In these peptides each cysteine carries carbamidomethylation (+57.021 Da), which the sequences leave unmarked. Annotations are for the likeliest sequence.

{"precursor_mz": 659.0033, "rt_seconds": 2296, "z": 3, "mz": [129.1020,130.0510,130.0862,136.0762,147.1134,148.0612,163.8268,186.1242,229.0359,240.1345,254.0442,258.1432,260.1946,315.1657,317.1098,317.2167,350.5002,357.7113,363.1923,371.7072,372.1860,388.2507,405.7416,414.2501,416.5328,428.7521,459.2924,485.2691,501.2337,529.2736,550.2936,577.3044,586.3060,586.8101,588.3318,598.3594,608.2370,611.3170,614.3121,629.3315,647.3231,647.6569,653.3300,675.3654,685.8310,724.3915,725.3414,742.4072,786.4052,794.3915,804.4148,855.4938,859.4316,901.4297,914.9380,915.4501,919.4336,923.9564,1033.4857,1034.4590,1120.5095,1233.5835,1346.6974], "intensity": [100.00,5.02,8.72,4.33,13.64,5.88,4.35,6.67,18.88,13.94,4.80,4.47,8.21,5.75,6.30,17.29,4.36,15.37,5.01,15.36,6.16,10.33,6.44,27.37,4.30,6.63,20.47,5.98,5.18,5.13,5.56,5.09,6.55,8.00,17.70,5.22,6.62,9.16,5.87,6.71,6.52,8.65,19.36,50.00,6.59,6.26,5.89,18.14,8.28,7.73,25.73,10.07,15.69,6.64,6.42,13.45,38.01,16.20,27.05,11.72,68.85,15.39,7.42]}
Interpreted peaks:
- y1 +K, 147.1134
- y2 +L, 260.1946
- y3 +G, 317.2167
- y4 +A, 388.2507
- y5 +A, 459.2924
- y6 +E, 588.3318
- y7 +S, 675.3654
- y8 +E, 804.4148
- y9 +D, 919.4336
- y10 +N, 1033.4857
- y11 +S, 1120.5095
- y12 +L, 1233.5835
- y13 +L, 1346.6974
- y17^2, 859.4316
- y18^2 +E, 923.9564
- b2 +KE, 258.1432
- b3 +G, 315.1657
- b4 +G, 372.1860
- b6 +KE, 629.3315
- b7 +L, 742.4072
- b7^2, 371.7072
- b8 +L, 855.4938
- b11^2 +SND, 586.3060
- b15^2, 794.3915
- b18^2 +AGL, 914.9380
- y1-H2O, 129.1020
- y1-NH3, 130.0862
- y8-H2O, 786.4052
- y9-H2O, 901.4297
- y18-NH3^2, 915.4501
- b2-H2O, 240.1345
- b6-H2O, 611.3170
- b7-H2O, 724.3915
- b7-NH3^2, 363.1923
- b11-H2O^2, 577.3044
- b13-NH3^2, 685.8310
- parent-NH3^3, 653.3300
- int. GK, 186.1242
- int. SND, 317.1098
- b11^2 M+1, 586.8101
Proposed peptide: KEGGKELLSNDESEAAGLK [0.99]
PTMs: none
Molecular formula: C82H139N23O33
Calculated mass: 1973.9906 Da
Precursor mass error: -1.3 ppm
Explained intensity: 79%
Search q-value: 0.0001
Protein's organism: Homo sapiens
Observed mass: 1973.988 Da

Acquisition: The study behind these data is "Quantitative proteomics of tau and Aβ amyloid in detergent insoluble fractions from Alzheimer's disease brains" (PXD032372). The sample analysed here came from Homo sapiens. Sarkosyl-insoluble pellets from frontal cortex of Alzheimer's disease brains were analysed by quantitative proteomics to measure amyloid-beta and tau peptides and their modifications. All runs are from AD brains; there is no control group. Experimental condition: material: frontal cortex; clinical group: Alzheimer's disease. Proteins were proteolysed with Lys-N. The measurements used Orbitrap Eclipse as the mass spectrometer and HCD for fragmentation.